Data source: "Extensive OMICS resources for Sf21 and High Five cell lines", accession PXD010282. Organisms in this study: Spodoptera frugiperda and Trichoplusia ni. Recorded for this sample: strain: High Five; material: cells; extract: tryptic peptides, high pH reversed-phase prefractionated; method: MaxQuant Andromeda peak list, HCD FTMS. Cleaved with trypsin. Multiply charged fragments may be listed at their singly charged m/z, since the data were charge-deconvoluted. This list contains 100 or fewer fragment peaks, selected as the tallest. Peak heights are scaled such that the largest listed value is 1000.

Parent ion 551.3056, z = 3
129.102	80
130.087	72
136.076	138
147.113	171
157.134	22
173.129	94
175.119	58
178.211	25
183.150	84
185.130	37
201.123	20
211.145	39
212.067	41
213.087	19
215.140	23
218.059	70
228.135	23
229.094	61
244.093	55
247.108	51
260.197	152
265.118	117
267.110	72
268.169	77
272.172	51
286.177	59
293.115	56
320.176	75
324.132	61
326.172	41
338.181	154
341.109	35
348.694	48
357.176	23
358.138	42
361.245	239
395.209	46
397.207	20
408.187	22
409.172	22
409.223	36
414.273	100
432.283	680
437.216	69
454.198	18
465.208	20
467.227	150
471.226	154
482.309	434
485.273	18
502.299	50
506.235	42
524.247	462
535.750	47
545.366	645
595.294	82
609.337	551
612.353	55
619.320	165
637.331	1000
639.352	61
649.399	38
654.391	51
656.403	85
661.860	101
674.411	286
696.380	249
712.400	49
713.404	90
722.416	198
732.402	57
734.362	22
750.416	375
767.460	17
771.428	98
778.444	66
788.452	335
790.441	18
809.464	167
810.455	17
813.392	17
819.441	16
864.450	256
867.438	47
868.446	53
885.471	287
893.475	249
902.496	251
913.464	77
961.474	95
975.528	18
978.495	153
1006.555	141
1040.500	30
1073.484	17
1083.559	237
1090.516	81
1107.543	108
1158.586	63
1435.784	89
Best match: SIHEGLLNNEIATLK
Est. probability: 0.99
Modified residues: none
Monoisotopic mass: 1650.8941 Da
Bond coverage: 13 of 14
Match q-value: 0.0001
Protein: Thyroid receptor-interacting protein 11-like isoform X1 (LOC113505488, A0A7E5WV30)
Ion assignments:
y1-H2O: 129.10
y1-NH3: 130.09
y1: 147.11
int. IA-CO: 157.13
a2: 173.13
int. IA: 185.13
b2: 201.12
int. TL: 215.14
int. LN: 228.14
int. NN: 229.09
int. NE: 244.09
y2: 260.20
int. HE: 267.11
int. IAT: 286.18
b3-H2O: 320.18
int. HEG: 324.13
b3: 338.18
int. NEI: 357.18
int. NNE: 358.14
y3: 361.25
y4-H2O: 414.27
y4: 432.28
int. IHEG: 437.22
b4: 467.23
b5-H2O: 506.24
b5: 524.25
y5: 545.37
a6: 609.34
b6-H2O: 619.32
b6: 637.33
y6-H2O: 656.40
y6: 674.41
a7: 722.42
b7-H2O: 732.40
b7: 750.42
y7-NH3: 771.43
y7: 788.45
b8: 864.45
y8-NH3: 885.47
y8: 902.50
b9-NH3: 961.47
b9: 978.50
b10-NH3: 1090.52
b10: 1107.54